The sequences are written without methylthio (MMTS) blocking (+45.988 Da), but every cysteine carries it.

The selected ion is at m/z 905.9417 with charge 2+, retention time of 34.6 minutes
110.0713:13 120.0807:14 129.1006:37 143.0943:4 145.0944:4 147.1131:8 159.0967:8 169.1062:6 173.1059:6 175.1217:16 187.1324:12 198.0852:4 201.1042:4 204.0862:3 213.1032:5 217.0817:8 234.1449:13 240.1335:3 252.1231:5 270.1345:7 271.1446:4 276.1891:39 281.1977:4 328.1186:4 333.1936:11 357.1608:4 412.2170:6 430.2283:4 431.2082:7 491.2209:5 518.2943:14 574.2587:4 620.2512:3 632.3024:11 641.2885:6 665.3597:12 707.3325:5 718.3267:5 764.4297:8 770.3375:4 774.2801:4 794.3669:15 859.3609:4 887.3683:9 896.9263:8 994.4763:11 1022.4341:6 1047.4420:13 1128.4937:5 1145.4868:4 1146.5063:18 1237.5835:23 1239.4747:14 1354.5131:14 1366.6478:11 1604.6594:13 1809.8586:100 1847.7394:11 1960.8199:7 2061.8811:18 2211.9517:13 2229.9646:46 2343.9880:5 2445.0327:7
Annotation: 147.1131 -> y(1), 234.1449 -> y(2), 518.2943 -> y(5), 665.3597 -> y(6), 764.4297 -> y(7), 994.4763 -> y(9), 1366.6478 -> y(13), 574.2587 -> b(5), 718.3267 -> b(7), 1047.4420 -> b(10), 1146.5063 -> b(11), 129.1006 -> y(1)-H2O, 357.1608 -> b(3)-NH3, 1128.4937 -> b(11)-H2O, 896.9263 -> precursor-H2O++, 120.0807 -> F immonium
Best hit: KMNAEGSVDDVFGQVSK, firm
Molecular formula: C76H123N21O28S; Mass error: +6.7 ppm; Protein: Adenylate kinase isoenzyme 5 isoform X1 (AK1, A0AAD8CCU2); Order not fixed by the main ion series: K1-A4, G6-S7, G13-V15

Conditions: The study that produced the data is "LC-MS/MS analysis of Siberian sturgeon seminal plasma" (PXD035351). The origin of the sample is Acipenser baerii. Recorded for this sample: material: seminal plasma; treatment: LH-RH injection. The proteins underwent trypsin digestion. MS instrument: Orbitrap Exploris 480.